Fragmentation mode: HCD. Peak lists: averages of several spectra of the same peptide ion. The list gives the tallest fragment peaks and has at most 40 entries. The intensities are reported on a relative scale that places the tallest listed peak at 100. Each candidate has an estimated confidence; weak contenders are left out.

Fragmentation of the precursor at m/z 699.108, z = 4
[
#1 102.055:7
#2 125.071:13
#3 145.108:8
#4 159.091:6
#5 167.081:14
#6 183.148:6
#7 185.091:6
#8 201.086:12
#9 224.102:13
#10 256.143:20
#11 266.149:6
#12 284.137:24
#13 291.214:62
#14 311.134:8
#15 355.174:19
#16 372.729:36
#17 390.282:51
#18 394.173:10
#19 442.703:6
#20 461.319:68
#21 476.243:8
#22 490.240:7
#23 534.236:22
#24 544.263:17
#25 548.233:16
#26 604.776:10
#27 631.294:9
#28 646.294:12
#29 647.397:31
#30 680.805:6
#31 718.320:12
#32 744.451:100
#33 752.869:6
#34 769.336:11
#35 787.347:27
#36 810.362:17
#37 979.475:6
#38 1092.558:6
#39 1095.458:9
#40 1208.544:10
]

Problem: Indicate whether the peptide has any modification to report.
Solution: Yes, namely an iTRAQ 4-plex tag on the N-terminus, phosphorylation on S6 and an iTRAQ 4-plex tag on K23.

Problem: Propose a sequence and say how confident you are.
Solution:
  (+144.10)-FHDSSS(+79.97)PLLTSGPSVAELPWAVK(+144.10): strong
  (+144.10)-FHDSS(+79.97)SPLLTSGPSVAELPWAVK(+144.10): very weak
These differ only in where the modification sits.

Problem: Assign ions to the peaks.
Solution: y1 (291.214), y2 (390.282), y3 (461.319), y4 (647.397), y5 (744.451), y5²⁺ (372.729), b3 (544.263), b4 (631.294), b5 (718.320), b8 (1095.458), b8²⁺ (548.233), b9 (1208.544), b9²⁺ (604.776), b6-H3PO4 (787.347), b6-H3PO4²⁺ (394.173), b7-H3PO4²⁺ (442.703), b10-H2O²⁺ (646.294), b14-H2O²⁺ (810.362), internal PS-H2O (167.081), internal PS (185.091), internal AE (201.086), internal PW-CO (256.143), internal PW (284.137), internal PWA (355.174), imm E (102.055), imm W (159.091), tag ion (145.108)

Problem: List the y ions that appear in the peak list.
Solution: y1, y2, y3, y4 and y5.

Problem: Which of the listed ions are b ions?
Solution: b3, b4, b5, b8 and b9.

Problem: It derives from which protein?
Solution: Epidermal growth factor receptor substrate 15 (Eps15, P42567), residues 103 to 125.

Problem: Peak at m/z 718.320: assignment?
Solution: At m/z 718.320: b5, corresponding to the first 5 residues (FHDSS), charge 1+.